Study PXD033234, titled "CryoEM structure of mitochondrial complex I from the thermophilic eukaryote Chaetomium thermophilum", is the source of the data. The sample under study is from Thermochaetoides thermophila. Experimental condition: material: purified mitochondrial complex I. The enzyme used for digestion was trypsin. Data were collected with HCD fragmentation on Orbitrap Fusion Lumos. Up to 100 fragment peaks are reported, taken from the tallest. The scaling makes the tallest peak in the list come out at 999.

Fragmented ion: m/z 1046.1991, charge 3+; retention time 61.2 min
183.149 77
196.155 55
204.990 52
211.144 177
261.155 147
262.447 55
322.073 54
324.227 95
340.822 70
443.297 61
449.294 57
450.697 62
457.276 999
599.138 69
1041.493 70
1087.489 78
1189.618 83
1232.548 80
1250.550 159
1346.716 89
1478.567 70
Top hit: QYSPMAVNEMVPLIFAGVNGYLDAVPVNK 60%
Fragment ions: y2 (261.155), y4 (457.276), y11 (1189.618), b11 (1250.550), b11-H2O (1232.548), int PL-CO (183.149), int PL (211.144), int PLI (324.227)